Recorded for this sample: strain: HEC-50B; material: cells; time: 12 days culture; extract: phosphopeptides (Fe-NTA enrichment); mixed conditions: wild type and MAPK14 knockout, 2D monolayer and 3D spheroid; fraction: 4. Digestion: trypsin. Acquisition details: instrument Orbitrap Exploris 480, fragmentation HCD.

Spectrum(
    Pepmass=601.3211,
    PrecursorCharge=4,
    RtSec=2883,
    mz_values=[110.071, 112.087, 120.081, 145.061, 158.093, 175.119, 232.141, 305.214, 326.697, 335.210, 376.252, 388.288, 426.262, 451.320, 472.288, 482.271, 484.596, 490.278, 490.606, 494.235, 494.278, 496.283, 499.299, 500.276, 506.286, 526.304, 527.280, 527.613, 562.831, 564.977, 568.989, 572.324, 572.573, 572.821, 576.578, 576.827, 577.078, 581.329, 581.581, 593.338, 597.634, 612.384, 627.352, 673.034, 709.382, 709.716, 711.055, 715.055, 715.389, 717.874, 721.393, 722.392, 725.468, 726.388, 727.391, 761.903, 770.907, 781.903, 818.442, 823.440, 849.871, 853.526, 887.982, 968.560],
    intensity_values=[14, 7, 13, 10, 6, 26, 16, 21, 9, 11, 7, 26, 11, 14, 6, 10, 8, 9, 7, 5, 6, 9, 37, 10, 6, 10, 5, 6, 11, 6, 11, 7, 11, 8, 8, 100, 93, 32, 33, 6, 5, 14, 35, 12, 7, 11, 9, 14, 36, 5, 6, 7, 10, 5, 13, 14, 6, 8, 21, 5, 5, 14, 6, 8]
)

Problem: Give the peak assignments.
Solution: 110.071 immonium H; 112.087 immonium R-NH3; 158.093 y1-NH3; 175.119 y1; 305.214 tag ion; 326.697 b3-NH3^2; 335.210 b3^2; 376.252 b1; 426.262 b5-H3PO4^2; 482.271 y4-NH3; 499.299 y4; 526.304 b7-H3PO4^2; 562.831 y9^2; 576.827 precursor-H3PO4^4; 577.078 precursor-H3PO4^4 isotope; 597.634 b12^3; 612.384 y5; 627.352 y10^2; 725.468 y6; 726.388 b10-H3PO4^2; 727.391 y12^2; 761.903 y13-H3PO4^2; 818.442 y14-H3PO4^2; 853.526 y7; 968.560 y8

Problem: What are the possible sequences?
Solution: [TMTpro]-AHRLS[Phospho]AEERDQLLPNLR, 99%